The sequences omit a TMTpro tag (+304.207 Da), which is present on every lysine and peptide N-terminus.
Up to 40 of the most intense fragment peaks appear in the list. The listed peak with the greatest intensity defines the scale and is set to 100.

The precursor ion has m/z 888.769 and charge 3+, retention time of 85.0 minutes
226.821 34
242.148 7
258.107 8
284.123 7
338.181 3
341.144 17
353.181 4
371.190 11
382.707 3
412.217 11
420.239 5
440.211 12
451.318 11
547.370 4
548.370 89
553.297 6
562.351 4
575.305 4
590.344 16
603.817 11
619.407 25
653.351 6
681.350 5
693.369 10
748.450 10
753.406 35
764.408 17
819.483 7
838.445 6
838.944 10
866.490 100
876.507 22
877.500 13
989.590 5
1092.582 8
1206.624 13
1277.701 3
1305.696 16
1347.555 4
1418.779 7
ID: TSAEALQQAIDDNFW[+3.9949]QAEYR
Probability: 35%
Next best: none of these, 65%
Precursor neutral mass: 2663.285 Da
Fragment matches:
226.821 34 unknown
242.148 7 unknown
258.107 8 unknown
284.123 7 unknown
338.181 3 y2
341.144 17 unknown
353.181 4 unknown
371.190 11 unknown
382.707 3 unknown
412.217 11 unknown
420.239 5 unknown
440.211 12 unknown
451.318 11 unknown
547.370 4 unknown
548.370 89 unknown
553.297 6 unknown
562.351 4 unknown
575.305 4 unknown
590.344 16 unknown
603.817 11 unknown
619.407 25 unknown
653.351 6 unknown
681.350 5 unknown
693.369 10 b4
748.450 10 unknown
753.406 35 unknown
764.408 17 b5
819.483 7 unknown
838.445 6 unknown
838.944 10 unknown
866.490 100 unknown
876.507 22 unknown
877.500 13 b6
989.590 5 unknown
1092.582 8 unknown
1206.624 13 unknown
1277.701 3 unknown
1305.696 16 unknown
1347.555 4 y10
1418.779 7 unknown

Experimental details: Proteins were digested with trypsin. Source instrument: Orbitrap Fusion Lumos.